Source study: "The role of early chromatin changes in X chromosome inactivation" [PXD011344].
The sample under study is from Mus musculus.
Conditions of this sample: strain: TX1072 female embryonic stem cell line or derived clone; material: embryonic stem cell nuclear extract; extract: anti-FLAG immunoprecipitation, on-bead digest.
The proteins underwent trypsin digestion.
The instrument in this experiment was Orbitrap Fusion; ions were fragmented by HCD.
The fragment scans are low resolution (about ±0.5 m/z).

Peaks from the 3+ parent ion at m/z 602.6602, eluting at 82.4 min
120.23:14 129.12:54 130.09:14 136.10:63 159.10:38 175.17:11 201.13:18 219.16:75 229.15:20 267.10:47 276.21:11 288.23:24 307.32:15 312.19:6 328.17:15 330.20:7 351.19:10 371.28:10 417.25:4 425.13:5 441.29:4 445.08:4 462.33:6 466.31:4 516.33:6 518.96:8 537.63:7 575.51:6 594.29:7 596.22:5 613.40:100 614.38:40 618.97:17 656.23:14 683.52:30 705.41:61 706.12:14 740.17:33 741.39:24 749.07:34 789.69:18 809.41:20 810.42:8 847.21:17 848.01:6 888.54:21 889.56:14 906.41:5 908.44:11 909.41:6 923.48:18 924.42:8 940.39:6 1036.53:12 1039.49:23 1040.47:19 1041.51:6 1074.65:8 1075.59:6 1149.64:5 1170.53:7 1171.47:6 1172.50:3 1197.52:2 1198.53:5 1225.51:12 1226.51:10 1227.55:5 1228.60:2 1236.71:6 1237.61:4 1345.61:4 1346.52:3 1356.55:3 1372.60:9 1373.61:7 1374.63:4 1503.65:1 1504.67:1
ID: LDVLESLLNSQKDFGK
Assignment confidence: confident
Chemical formula: C80H132N20O27
Explained intensity: 35%
Source protein: Dystonin (Dst, Q91ZU6)
Position in protein: 4810-4825
Measured neutral mass: 1804.959 Da
Ions assigned:
120.23 imm F
129.12 y(1)-H2O+
201.13 a(2)+
229.15 b(2)+
328.17 b(3)+
351.19 y(3)+
441.29 b(4)+
462.33 y(8)++
466.31 y(4)+
518.96 y(9)++
575.51 y(10)++
594.29 y(5)+
618.97 y(11)++
683.52 y(12)++
705.41 y(6)-NH3+
740.17 y(13)++
789.69 y(14)++
809.41 y(7)+
810.42 y(7)+ iso1
847.21 y(15)++
906.41 y(8)-NH3+
923.48 y(8)+
924.42 y(8)+ iso1
1036.53 y(9)+
1149.64 y(10)+
1236.71 y(11)+
1237.61 y(11)+ iso1